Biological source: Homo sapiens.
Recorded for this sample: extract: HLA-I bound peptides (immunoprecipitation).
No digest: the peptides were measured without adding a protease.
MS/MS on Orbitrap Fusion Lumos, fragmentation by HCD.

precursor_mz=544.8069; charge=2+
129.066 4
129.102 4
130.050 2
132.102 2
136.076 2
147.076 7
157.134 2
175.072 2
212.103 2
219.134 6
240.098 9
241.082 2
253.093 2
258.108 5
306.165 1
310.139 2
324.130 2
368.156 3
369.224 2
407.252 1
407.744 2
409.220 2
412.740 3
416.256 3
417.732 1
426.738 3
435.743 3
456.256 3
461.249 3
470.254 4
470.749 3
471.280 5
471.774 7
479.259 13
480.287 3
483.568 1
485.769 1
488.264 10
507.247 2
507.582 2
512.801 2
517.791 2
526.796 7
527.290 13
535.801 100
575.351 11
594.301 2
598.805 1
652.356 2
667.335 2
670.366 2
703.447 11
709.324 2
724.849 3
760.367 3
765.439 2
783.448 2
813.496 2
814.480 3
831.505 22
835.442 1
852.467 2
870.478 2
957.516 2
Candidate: EQQKRLSSL
Reliability: 99%
PTMs: none
Bond coverage: 8 of 8
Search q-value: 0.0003
Species: Homo sapiens
Peaks accounted for:
129.066 4 n/a
129.102 4 n/a
130.050 2 n/a
132.102 2 y1
136.076 2 n/a
147.076 7 internal-SS-CO
157.134 2 n/a
175.072 2 internal-SS
212.103 2 n/a
219.134 6 y2
240.098 9 b2-H2O
241.082 2 b2-NH3
253.093 2 n/a
258.108 5 b2
306.165 1 y3
310.139 2 n/a
324.130 2 n/a
368.156 3 b3-H2O
369.224 2 n/a
407.252 1 y7-H2O++
407.744 2 y7-NH3++
409.220 2 n/a
412.740 3 n/a
416.256 3 y7++
417.732 1 n/a
426.738 3 b7-H2O++
435.743 3 b7++
456.256 3 n/a
461.249 3 n/a
470.254 4 b8-H2O++
470.749 3 b8-NH3++
471.280 5 y8-H2O++
471.774 7 y8-NH3++
479.259 13 b8++
480.287 3 y8++
483.568 1 n/a
485.769 1 n/a
488.264 10 n/a
507.247 2 n/a
507.582 2 n/a
512.801 2 n/a
517.791 2 n/a
526.796 7 n/a
527.290 13 n/a
535.801 100 precursor-H2O++
575.351 11 y5
594.301 2 n/a
598.805 1 n/a
652.356 2 b5-H2O
667.335 2 n/a
670.366 2 b5
703.447 11 y6
709.324 2 n/a
724.849 3 n/a
760.367 3 n/a
765.439 2 b6-H2O
783.448 2 b6
813.496 2 y7-H2O
814.480 3 y7-NH3
831.505 22 y7
835.442 1 n/a
852.467 2 b7-H2O
870.478 2 b7
957.516 2 b8